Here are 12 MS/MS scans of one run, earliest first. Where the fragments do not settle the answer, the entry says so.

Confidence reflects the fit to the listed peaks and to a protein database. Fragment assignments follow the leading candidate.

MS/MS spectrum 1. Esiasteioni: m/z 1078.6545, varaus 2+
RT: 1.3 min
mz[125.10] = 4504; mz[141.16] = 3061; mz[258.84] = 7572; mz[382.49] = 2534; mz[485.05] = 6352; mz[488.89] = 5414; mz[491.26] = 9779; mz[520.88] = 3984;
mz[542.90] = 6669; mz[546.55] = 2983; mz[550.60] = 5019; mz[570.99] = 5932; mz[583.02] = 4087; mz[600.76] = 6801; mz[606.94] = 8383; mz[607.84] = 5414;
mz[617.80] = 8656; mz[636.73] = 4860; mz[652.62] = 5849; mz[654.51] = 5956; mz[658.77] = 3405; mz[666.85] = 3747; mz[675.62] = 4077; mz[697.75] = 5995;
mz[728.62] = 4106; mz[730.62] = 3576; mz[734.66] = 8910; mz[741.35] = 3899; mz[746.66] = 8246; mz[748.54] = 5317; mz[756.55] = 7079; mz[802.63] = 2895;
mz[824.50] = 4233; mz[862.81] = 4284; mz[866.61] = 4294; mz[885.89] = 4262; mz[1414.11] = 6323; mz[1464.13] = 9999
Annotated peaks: nothing assigned
Interpretation: no confident match

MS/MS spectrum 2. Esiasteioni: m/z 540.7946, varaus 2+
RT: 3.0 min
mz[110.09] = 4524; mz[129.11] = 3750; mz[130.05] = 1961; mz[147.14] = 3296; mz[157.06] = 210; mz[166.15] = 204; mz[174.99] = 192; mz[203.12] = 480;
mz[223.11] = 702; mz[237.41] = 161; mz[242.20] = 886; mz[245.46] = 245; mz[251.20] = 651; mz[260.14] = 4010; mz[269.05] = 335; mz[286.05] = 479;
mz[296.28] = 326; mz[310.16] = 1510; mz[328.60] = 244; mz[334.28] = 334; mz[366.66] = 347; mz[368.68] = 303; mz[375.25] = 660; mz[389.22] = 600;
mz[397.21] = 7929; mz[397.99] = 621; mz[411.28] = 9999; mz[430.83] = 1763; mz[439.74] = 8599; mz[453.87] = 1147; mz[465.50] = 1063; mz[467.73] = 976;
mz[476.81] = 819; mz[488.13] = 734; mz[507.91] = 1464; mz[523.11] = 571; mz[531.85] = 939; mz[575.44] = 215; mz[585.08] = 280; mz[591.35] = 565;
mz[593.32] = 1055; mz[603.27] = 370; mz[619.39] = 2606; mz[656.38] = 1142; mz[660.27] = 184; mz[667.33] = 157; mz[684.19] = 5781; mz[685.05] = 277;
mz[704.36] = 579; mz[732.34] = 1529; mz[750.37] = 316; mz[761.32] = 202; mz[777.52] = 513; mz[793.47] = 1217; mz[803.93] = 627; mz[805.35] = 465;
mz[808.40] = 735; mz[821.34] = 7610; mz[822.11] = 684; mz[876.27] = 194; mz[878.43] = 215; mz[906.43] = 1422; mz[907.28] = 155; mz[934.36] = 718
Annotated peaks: 411.28 -> b7^2+; 439.74 -> y7^2+; 397.21 -> y3; 821.34 -> b7; 684.19 -> b6; 110.09 -> immonium H; 260.14 -> y2; 129.11 -> y1-18; 147.14 -> y1; 430.83 -> y7-18^2+; 732.34 -> y6-17; 906.43 -> a8; 593.32 -> y5; 467.73 -> b8^2+; 531.85 -> prec-18^2+; 242.20 -> y2-18; 488.13 -> b4; 934.36 -> b8; 375.25 -> y6^2+; 203.12 -> b2; 585.08 -> b5; 685.05 -> b6 isotope; 878.43 -> y7; 174.99 -> a2; 667.33 -> b6-17
Interpretation: SDERPVHIK, probability 95%
Mods: none | Molecular formula: C46H77N15O15 | Bonds covered: 7 of 8

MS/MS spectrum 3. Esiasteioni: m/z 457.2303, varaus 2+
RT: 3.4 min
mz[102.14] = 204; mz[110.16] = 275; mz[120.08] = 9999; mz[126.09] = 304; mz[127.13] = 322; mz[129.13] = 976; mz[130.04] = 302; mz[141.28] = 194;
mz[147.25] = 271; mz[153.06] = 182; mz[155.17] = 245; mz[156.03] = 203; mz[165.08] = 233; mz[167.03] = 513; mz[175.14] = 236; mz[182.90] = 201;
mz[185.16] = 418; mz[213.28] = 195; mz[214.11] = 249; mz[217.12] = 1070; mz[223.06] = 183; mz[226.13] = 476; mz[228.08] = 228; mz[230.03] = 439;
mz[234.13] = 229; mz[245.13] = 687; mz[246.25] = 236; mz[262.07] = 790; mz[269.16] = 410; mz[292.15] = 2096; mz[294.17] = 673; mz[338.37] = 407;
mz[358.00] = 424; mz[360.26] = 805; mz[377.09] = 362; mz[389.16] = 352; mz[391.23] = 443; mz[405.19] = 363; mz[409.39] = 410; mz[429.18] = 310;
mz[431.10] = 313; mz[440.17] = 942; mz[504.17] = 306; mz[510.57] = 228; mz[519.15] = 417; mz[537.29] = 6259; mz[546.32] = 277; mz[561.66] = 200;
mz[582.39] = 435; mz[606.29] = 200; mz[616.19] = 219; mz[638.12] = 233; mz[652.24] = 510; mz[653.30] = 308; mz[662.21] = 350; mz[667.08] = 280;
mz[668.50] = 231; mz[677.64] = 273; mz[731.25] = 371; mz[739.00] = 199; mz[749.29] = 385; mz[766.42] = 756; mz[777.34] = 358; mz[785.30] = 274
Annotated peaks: nothing assigned
Interpretation: unidentified

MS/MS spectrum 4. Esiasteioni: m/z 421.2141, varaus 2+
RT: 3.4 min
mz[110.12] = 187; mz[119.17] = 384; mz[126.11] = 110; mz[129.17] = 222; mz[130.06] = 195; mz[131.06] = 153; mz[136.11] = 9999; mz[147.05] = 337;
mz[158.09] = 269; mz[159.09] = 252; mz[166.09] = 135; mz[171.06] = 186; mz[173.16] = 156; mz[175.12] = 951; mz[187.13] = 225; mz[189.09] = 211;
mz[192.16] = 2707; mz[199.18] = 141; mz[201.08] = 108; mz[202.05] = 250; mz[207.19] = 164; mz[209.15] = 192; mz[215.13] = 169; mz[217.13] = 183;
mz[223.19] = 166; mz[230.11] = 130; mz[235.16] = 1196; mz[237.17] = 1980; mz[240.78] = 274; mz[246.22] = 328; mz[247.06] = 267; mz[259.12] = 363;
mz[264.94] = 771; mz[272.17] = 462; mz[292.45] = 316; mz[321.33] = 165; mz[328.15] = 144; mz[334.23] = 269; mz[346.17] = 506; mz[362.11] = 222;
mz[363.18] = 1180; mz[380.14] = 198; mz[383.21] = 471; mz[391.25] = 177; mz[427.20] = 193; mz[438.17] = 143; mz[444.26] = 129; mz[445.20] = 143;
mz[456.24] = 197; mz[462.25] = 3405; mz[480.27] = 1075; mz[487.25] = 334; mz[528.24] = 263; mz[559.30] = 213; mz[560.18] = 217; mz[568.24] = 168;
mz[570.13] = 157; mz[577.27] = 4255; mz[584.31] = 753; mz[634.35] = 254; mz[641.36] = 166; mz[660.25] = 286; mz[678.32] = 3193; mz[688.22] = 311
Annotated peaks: nothing assigned
Interpretation: no reliable match

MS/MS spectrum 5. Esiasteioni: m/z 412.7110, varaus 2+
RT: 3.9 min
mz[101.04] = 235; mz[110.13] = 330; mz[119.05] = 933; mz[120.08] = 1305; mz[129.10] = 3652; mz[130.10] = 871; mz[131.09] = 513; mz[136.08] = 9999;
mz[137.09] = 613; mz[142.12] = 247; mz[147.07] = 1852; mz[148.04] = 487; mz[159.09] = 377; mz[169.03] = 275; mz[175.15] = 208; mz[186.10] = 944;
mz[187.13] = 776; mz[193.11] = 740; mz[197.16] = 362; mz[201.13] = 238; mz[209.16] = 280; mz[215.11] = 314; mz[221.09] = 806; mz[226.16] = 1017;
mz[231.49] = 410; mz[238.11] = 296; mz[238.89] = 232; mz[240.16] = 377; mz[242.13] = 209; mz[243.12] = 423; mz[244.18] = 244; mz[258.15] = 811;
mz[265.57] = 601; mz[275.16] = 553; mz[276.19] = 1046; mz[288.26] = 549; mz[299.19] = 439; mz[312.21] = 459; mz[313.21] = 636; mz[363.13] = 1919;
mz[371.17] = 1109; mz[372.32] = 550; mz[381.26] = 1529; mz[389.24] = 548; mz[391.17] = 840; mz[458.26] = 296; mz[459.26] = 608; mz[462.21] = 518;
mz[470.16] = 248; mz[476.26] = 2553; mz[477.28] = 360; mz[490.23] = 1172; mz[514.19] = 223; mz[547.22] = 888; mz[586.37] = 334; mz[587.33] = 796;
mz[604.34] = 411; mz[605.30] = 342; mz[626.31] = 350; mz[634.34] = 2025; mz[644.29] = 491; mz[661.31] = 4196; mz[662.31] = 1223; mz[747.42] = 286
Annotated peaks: 661.31 -> y6; 129.10 -> y1-18; 476.26 -> y4; 363.13 -> y3; 147.07 -> y1; 662.31 -> y6 isotope; 276.19 -> y2; 258.15 -> y2-18; 221.09 -> b2; 587.33 -> y5-17; 193.11 -> a2; 459.26 -> y4-17; 462.21 -> b4; 644.29 -> y6-17; 604.34 -> y5; 477.28 -> y4 isotope; 586.37 -> y5-18; 458.26 -> y4-18
Interpretation: YGQLSEK, probability 95%
Mods: none | Molecular formula: C36H57N9O13 | Bonds covered: 6 of 6

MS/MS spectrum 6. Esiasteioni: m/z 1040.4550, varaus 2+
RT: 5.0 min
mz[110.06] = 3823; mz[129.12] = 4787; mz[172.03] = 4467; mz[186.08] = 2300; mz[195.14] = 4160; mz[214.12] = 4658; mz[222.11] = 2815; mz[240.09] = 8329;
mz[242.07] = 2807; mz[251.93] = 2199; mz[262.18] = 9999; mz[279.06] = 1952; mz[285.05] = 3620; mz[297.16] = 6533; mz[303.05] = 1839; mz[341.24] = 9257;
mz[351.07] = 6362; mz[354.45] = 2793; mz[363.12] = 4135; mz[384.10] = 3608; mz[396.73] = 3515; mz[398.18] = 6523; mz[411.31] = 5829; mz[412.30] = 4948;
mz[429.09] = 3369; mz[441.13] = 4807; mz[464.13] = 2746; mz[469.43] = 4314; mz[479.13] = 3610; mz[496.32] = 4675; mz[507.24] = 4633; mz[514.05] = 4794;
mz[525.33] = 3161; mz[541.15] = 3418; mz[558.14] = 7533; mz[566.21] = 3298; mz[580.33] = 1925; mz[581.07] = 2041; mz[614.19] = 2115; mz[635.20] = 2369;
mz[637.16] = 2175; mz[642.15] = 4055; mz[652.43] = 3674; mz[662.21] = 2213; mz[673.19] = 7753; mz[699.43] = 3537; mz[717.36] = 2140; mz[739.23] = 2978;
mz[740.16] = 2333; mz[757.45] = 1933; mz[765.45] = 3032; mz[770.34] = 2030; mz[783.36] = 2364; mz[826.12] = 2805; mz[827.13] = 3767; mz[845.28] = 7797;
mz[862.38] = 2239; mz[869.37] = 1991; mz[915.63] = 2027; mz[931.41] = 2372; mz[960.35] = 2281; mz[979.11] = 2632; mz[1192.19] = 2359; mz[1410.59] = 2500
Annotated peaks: 341.24 -> y3; 240.09 -> b2-18; 845.28 -> y8; 673.19 -> y6; 558.14 -> y5; 297.16 -> b3-18; 398.18 -> y4; 411.31 -> b4-18; 129.12 -> y1-18; 110.06 -> immonium H; 652.43 -> b6-18; 429.09 -> b4; 525.33 -> b5-17; 765.45 -> b7-18; 1410.59 -> y13; 783.36 -> b7; 186.08 -> y2-18; 960.35 -> y9
Interpretation: EKGNIQLSYSDGDDC[Carbamidomethyl]GHGK, probability 99%
Mods: carbamidomethylation on C15 | Molecular formula: C84H130N26O34S | Bonds covered: 9 of 18

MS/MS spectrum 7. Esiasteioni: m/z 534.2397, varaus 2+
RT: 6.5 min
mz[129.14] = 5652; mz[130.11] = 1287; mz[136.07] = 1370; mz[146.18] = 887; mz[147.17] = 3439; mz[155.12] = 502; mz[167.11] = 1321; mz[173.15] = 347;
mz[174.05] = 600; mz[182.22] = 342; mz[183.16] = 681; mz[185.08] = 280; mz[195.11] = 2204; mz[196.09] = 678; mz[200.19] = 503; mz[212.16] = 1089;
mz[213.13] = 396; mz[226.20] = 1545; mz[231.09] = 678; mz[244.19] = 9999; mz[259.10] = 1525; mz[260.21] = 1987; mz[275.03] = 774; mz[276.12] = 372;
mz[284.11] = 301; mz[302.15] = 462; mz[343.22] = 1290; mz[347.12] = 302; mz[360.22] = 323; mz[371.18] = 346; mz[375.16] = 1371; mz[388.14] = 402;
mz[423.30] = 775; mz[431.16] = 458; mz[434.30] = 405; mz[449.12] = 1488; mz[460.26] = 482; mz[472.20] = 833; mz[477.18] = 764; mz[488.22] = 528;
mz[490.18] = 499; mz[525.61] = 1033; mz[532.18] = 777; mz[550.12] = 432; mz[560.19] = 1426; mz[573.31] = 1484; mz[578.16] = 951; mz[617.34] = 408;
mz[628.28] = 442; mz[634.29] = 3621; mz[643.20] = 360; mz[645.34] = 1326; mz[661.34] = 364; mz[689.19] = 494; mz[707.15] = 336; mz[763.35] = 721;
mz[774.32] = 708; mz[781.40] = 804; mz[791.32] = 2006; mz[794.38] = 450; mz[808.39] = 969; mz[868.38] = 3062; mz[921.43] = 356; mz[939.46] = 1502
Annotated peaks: nothing assigned
Interpretation: unknown

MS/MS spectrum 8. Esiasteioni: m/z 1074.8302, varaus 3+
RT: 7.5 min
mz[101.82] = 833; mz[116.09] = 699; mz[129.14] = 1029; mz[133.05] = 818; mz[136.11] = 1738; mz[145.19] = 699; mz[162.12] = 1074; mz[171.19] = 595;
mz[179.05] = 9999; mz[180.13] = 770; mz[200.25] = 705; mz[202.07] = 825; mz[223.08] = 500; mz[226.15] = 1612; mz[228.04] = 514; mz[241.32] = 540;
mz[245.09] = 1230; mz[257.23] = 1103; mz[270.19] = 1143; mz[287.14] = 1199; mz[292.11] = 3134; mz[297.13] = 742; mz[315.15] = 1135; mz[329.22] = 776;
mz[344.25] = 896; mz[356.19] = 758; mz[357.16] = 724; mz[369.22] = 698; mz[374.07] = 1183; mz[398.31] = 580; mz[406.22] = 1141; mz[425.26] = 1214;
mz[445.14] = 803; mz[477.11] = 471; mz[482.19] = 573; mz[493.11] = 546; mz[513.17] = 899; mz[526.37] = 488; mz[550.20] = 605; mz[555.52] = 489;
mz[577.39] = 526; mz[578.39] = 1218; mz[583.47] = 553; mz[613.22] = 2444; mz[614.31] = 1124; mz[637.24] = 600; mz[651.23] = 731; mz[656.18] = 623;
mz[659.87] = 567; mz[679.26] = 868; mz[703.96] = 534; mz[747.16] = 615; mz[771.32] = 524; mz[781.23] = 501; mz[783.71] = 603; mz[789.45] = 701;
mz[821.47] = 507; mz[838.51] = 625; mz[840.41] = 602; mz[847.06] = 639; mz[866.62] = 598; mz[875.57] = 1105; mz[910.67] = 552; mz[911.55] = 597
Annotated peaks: 179.05 -> y1; 292.11 -> y2; 136.11 -> immonium Y; 406.22 -> y4; 875.57 -> b18^2+; 257.23 -> b2; 129.14 -> b2^2+; 344.25 -> b3; 789.45 -> b16^2+; 838.51 -> b8; 656.18 -> y6; 821.47 -> b8-17
Interpretation: KKSPATPQAKPDGVTATAADEEEDEYSGGLC[Carbamidomethyl], probability 90%
Mods: carbamidomethylation on C31 | Molecular formula: C134H212N36O54S | Bonds covered: 9 of 30

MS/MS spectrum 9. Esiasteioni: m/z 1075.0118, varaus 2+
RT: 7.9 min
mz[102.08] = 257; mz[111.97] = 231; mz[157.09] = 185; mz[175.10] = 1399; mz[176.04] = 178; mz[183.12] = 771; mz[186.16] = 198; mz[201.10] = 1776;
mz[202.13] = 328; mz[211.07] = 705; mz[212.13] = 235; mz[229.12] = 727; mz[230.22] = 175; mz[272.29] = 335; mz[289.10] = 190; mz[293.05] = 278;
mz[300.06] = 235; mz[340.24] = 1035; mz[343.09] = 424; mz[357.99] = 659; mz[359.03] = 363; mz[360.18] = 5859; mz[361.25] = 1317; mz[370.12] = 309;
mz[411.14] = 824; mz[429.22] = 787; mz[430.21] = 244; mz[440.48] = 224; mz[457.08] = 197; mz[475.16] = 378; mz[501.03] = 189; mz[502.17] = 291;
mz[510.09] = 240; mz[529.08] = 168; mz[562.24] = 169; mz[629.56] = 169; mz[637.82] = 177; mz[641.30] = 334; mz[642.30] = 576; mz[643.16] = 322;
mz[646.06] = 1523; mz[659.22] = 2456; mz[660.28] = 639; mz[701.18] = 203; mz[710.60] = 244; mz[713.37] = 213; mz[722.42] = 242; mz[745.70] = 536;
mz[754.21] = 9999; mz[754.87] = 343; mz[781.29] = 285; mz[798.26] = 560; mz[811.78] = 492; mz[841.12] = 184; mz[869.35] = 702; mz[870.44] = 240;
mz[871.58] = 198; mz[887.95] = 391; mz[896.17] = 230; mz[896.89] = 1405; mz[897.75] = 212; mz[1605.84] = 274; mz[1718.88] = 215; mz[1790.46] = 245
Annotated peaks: 754.21 -> y13^2+; 360.18 -> y3; 659.22 -> y6; 201.10 -> a2; 646.06 -> y11^2+; 896.89 -> y16^2+; 175.10 -> y1; 361.25 -> y3 isotope; 340.24 -> b3-18; 411.14 -> b4-18; 429.22 -> b4; 229.12 -> b2; 211.07 -> b2-18; 869.35 -> y8-17; 660.28 -> y6 isotope; 642.30 -> y6-17; 343.09 -> y3-17; 475.16 -> y4; 641.30 -> y6-18; 102.08 -> a1; 430.21 -> b4 isotope; 870.44 -> y8-17 isotope; 289.10 -> y2; 157.09 -> y1-18; 562.24 -> y5
Interpretation: EVEAVDSEYQLARPSDANR, probability 99%
Mods: none | Molecular formula: C89H141N27O35 | Bonds covered: 11 of 18

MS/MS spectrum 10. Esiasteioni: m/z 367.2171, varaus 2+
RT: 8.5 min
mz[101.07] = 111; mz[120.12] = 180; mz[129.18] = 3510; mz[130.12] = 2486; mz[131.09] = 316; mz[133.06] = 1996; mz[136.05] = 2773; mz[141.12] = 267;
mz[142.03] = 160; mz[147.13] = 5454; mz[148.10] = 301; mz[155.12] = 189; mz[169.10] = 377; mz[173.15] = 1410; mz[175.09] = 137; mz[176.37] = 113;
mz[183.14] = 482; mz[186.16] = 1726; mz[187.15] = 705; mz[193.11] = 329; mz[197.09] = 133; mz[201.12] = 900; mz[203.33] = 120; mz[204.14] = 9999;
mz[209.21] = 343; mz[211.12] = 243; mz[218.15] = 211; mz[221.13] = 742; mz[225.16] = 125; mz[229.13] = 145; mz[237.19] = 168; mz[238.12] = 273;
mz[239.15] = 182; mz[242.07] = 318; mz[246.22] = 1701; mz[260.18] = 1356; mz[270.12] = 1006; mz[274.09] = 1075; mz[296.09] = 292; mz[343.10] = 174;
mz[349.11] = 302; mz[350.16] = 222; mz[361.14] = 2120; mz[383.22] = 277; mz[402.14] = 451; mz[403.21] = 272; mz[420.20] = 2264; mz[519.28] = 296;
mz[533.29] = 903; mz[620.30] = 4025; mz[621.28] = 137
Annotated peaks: 147.13 -> y1; 129.18 -> y1-18; 173.15 -> a2; 260.18 -> y2; 533.29 -> y5; 201.12 -> b2; 183.14 -> b2-18; 242.07 -> y2-18; 403.21 -> b4
Interpretation: SIMAALK, probability 70%

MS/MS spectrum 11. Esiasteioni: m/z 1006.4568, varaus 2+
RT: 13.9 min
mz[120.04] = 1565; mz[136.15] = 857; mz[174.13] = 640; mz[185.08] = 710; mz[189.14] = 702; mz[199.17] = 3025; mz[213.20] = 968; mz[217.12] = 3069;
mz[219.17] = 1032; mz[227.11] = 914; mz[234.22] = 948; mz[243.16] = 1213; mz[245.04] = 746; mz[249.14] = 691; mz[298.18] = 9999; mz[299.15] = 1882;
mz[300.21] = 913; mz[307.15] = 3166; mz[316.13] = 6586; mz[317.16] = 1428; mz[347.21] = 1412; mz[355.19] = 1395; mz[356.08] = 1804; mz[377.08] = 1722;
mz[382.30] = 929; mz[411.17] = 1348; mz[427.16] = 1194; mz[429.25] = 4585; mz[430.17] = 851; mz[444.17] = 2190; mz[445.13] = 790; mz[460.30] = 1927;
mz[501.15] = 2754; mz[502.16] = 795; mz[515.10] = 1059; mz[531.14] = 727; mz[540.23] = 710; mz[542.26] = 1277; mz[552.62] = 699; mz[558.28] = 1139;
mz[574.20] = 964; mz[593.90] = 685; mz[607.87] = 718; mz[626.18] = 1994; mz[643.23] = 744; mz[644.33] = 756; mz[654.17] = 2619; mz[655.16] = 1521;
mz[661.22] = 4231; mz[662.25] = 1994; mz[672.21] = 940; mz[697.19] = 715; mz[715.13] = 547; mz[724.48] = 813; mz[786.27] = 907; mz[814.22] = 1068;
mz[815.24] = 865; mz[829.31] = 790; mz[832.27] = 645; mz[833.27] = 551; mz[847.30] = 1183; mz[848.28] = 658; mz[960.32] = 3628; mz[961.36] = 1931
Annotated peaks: nothing assigned
Interpretation: no peptide assigned

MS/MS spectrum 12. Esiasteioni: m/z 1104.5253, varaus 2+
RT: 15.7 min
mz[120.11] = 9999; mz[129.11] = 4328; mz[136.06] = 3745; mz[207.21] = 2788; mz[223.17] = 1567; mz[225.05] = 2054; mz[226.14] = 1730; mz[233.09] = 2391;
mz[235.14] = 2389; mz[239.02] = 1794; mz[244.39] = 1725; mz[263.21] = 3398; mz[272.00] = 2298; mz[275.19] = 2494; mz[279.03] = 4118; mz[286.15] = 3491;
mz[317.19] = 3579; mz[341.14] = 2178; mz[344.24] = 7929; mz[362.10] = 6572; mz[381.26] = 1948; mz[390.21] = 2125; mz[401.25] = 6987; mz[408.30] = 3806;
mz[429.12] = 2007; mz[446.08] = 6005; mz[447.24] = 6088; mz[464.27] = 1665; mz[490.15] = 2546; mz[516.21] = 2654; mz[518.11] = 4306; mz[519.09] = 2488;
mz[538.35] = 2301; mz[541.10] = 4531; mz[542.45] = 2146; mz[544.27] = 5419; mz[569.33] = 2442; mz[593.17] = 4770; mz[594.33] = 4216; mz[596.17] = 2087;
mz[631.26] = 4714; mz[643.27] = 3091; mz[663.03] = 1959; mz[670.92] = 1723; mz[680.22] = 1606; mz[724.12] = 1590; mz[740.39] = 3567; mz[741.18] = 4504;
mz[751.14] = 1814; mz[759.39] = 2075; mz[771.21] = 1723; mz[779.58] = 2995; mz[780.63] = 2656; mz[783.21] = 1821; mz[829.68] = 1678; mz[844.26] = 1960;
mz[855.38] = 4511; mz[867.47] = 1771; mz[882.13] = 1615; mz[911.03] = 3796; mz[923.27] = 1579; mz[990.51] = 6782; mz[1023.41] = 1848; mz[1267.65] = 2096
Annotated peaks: nothing assigned
Interpretation: no reliable match

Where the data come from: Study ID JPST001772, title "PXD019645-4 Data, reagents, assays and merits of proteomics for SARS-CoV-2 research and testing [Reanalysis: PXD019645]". Spectral libraries for DIA and PRM assays of viral proteins were also generated. The proteins had been digested by trypsin. The instrument in this experiment was Orbitrap Fusion Lumos. Fragments were measured at unit resolution, so match them within 0.5 m/z.